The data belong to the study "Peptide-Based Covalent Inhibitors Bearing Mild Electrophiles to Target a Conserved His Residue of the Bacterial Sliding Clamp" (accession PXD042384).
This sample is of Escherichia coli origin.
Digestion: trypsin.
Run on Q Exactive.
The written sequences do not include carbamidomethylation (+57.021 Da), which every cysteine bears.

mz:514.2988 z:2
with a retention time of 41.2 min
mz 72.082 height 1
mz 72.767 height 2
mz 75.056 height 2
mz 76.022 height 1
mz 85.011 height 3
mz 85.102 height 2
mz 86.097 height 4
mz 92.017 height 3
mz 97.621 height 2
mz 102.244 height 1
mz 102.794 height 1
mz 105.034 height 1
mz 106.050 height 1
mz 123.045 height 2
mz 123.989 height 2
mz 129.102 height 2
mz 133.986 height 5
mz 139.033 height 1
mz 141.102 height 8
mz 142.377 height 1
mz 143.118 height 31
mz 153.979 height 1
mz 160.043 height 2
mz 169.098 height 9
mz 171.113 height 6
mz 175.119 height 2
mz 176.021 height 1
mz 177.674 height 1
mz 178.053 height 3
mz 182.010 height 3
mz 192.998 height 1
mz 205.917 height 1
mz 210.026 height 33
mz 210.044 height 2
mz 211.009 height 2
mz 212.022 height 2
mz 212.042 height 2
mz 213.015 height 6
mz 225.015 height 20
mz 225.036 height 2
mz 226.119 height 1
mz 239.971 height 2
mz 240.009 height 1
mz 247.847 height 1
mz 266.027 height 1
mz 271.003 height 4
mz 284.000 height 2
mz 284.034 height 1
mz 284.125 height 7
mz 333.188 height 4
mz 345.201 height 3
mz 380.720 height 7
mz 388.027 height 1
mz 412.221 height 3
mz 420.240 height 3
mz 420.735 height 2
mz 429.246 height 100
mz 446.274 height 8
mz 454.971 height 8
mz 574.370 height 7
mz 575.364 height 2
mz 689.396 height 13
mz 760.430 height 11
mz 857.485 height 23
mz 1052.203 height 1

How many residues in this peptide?
10 amino acid residues.

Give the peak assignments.
86.10 imm L/I, 141.10 internal PA-CO, 143.12 a2, 169.10 internal PA, 171.11 b2, 175.12 y1, 284.13 internal PAD, 333.19 y3, 345.20 y6^2, 380.72 y7^2, 412.22 internal PADK, 420.24 y8-H2O^2, 420.74 y8-NH3^2, 429.25 y8^2, 446.27 y4, 574.37 y5, 689.40 y6, 760.43 y7, 857.49 y8

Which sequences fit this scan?
GIPADKISAR
Estimated probability: 99%
Alternative assignments: none